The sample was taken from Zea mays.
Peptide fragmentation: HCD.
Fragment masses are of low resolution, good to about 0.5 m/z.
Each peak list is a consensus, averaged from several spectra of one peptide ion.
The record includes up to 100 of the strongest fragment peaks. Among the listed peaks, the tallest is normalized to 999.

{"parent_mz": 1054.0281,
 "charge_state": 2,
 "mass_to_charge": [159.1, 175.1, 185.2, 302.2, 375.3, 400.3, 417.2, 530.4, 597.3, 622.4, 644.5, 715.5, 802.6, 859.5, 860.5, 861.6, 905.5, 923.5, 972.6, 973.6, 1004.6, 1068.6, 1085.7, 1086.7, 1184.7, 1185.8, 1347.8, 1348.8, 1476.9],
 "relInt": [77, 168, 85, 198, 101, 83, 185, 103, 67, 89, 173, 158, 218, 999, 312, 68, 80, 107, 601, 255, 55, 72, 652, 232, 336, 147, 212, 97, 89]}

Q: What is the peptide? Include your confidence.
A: GMIVDDEYVILGSANINQR [0.99]

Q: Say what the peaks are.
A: 175.1 y1; 302.2 b3; 400.3 y3-17; 417.2 y3; 530.4 y4; 644.5 y5; 715.5 y6; 802.6 y7; 859.5 y8; 860.5 y8 13C; 905.5 b8-18; 923.5 b8; 972.6 y9; 973.6 y9 13C; 1004.6 b9-18; 1068.6 y10-17; 1085.7 y10; 1086.7 y10 13C; 1184.7 y11; 1185.8 y11 13C; 1347.8 y12; 1348.8 y12 13C; 1476.9 y13

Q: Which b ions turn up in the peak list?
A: b3 and b8.